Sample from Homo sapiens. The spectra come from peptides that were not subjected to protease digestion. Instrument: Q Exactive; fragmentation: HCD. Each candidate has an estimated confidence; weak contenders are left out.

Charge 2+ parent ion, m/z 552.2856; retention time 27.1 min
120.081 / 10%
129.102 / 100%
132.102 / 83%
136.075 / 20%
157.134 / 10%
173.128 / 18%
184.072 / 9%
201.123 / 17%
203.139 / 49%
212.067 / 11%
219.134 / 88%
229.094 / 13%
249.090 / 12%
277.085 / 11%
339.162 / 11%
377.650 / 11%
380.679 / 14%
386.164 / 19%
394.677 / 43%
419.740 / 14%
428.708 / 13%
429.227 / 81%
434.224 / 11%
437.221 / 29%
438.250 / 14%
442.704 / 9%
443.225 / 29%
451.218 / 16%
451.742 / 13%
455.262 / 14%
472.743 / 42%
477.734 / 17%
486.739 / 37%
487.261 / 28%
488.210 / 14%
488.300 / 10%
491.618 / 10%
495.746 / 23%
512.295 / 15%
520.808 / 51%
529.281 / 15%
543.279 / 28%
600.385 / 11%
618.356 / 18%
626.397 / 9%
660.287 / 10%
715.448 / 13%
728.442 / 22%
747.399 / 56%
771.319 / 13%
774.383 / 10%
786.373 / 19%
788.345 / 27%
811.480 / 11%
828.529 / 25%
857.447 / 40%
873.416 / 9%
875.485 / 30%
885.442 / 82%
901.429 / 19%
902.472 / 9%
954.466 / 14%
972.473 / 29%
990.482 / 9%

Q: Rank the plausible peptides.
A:
1) NNM[Oxidation]QRQLAL, probability 99%

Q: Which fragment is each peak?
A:
- 132.102: y1
- 203.139: y2
- 212.067: b2-NH3
- 229.094: b2
- 386.164: b6-NH3 2+
- 394.677: b6 2+
- 442.704: b7-NH3 2+
- 451.218: b7 2+
- 477.734: b8-H2O 2+
- 486.739: b8 2+
- 543.279: p-H2O 2+
- 600.385: y5
- 660.287: b5
- 728.442: y6
- 771.319: b6-NH3
- 788.345: b6
- 811.480: y7-CH4SO
- 875.485: y7
- 901.429: b7
- 954.466: b8-H2O
- 972.473: b8

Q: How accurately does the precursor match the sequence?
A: Expected m/z 552.2849; deviation +1.2 ppm.

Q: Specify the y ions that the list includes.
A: y1, y2, y5, y6 and y7.

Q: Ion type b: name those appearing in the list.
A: b2, b5, b6, b7 and b8.